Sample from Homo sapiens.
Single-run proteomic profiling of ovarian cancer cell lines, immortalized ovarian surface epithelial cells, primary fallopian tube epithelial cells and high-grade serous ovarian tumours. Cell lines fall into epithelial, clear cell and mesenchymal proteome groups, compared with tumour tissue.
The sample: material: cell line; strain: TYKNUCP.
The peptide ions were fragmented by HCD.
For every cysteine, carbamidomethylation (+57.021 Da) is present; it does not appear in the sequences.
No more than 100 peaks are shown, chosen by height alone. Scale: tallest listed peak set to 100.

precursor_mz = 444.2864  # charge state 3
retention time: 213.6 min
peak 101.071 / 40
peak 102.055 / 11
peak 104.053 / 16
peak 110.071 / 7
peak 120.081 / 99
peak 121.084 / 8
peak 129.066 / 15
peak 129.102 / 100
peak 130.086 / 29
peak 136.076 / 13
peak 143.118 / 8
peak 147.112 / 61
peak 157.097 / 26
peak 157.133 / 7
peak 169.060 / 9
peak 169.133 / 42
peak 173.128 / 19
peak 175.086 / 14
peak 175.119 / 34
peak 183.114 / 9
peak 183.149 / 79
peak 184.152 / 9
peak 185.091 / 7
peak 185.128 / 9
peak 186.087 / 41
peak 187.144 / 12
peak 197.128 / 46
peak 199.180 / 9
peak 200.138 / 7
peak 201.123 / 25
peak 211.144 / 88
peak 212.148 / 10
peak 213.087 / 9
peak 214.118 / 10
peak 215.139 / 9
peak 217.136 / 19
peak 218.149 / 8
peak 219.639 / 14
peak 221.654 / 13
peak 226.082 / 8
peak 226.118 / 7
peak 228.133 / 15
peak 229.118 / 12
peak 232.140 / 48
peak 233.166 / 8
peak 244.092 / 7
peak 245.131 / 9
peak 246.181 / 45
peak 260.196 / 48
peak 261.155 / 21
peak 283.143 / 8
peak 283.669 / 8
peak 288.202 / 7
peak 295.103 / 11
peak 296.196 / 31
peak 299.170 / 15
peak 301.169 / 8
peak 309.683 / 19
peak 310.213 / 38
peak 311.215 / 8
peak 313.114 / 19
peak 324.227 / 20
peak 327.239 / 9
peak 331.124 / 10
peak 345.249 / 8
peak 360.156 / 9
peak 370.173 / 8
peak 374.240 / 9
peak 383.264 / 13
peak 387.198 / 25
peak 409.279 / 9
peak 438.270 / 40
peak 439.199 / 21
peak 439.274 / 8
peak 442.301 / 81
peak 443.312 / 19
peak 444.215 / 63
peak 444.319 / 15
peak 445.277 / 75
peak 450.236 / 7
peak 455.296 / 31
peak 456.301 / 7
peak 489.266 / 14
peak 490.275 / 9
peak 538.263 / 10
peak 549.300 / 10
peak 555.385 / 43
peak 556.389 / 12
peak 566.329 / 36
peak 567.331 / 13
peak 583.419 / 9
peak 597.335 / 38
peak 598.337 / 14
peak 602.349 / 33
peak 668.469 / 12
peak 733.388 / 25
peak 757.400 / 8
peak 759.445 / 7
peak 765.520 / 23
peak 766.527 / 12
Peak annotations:
| m/z | ion |
|---|---|
| 101.07 | imm. Q |
| 129.10 | y1-H2O+ |
| 130.09 | y1-NH3+ |
| 147.11 | y1+ |
| 173.13 | y3++ |
| 183.15 | a2+ |
| 184.15 | a2+ iso1 |
| 211.14 | b2+ |
| 212.15 | b2+ iso1 |
| 221.65 | y4++ |
| 246.18 | y2+ |
| 296.20 | PVV internal |
| 310.21 | b3+ |
| 311.22 | b3+ iso1 |
| 324.23 | PIL internal |
| 327.24 | y3-H2O+ |
| 345.25 | y3+ |
| 374.24 | y10+++ |
| 383.26 | y7++ |
| 409.28 | LPVV internal |
| 438.27 | b4+ |
| 439.27 | b4+ iso1 |
| 442.30 | y4+ |
| 549.30 | b5-NH3+ |
| 555.39 | y5+ |
| 556.39 | y5+ iso1 |
| 566.33 | b5+ |
| 567.33 | b5+ iso1 |
| 668.47 | y6+ |
| 759.45 | b7-NH3+ |
| 765.52 | y7+ |
| 766.53 | y7+ iso1 |
Assignment: PLVQQPILPVVK
Probability correct: 0.99
Runners-up: nothing close
Modified residues: none
Mass error: -0.8 ppm
Share of listed intensity explained: 42%
Cleavages seen: 10 of 11
Protein: RNA-binding protein 26 (RBM26, Q5T8P6)
Location: 622-633
Species: Homo sapiens